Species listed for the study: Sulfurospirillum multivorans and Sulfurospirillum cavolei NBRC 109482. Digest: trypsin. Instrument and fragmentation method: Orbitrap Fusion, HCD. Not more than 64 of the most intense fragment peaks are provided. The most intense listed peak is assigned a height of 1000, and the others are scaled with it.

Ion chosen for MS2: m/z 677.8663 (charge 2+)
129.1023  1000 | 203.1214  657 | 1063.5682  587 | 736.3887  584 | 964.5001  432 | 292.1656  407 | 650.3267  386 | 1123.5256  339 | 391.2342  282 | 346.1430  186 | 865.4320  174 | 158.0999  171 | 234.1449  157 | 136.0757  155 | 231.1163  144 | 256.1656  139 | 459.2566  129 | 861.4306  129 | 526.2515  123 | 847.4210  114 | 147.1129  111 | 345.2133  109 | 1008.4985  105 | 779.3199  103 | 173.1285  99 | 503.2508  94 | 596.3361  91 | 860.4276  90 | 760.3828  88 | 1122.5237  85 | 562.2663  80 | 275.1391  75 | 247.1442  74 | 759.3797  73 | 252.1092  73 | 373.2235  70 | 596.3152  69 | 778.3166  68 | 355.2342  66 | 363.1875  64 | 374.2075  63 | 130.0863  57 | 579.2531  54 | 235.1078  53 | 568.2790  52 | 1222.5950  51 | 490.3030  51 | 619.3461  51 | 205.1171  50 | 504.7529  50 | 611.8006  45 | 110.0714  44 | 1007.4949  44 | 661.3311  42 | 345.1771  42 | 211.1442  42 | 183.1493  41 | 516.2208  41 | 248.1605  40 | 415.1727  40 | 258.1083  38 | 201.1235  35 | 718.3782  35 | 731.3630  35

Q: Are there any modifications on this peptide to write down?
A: No, none.

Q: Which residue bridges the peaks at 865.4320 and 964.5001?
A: gap=99.0681; residue=valine (V); residue mass=99.0684

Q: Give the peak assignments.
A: 147.11 is y1 | 234.14 is y2 | 363.19 is y3 | 526.25 is y4 | 736.39 is y6 | 865.43 is y7 | 964.50 is y8 | 1063.57 is y9 | 596.34 is y10++ | 292.17 is b2 | 391.23 is b3 | 490.30 is b4 | 619.35 is b5 | 129.10 is y1-H2O | 130.09 is y1-NH3 | 345.18 is y3-H2O | 718.38 is y6-H2O | 847.42 is y7-H2O | 275.14 is b2-NH3 | 373.22 is b3-H2O | 374.21 is b3-NH3 | 183.15 is int(PL-CO) | 211.14 is int(PL) | 503.25 is int(EPLY) | 136.08 is imm. Y

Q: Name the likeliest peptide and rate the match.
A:
* YKVVEPLYESK | confident
Another precursor seems to contribute: MVDFTYHNPTK (2+), giving 231.12 is b2 | 248.16 is y2 | 345.21 is y3 | 346.14 is b3 | 459.26 is y4 | 596.32 is y5 | 759.38 is y6 | 860.43 is y7 | 1007.49 is y8 | 1122.52 is y9